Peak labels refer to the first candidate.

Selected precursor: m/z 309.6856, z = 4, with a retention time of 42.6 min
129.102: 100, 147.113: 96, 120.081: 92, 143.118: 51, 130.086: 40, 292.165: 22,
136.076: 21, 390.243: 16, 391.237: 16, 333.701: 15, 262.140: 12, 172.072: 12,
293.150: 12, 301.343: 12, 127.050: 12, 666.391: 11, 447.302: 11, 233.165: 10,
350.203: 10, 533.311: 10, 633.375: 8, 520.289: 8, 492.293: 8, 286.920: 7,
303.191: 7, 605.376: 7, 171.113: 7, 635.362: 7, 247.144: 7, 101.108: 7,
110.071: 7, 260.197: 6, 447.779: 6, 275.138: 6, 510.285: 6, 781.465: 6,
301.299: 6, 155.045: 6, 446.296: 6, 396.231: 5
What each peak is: y1 +K at 147.113; y2 +D at 262.140; y6 at 781.465; y6 2+ at 391.237; y7 2+ +I at 447.779; y9 2+ +GN at 533.311; b2 +AV at 171.113; y1-H2O at 129.102; y1-NH3 at 130.086; a2 at 143.118; Imm-K at 101.108; Imm-H at 110.071
Best match: AVGNILRHLDK (confidence 0.99)
Modified residues: none
Precursor mass error: -1.1 ppm
Explained intensity: 50%
Bond coverage: 5 of 10
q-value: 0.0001
Source protein: Protein furry homolog (Fry, E9Q8I9)
Species: Mus musculus
Order not fixed by the main ion series: A1-V2, G3-N4, L6-L9

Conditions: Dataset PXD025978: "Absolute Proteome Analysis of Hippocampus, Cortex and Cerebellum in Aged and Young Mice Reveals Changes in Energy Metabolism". Sample from Mus musculus. The sample: strain: C57BL/10J; extract: SDS lysate, MED FASP LysC and trypsin digest. The peptides result from digestion with trypsin. Instrument used: Q Exactive HF. Fragmentation used: HCD.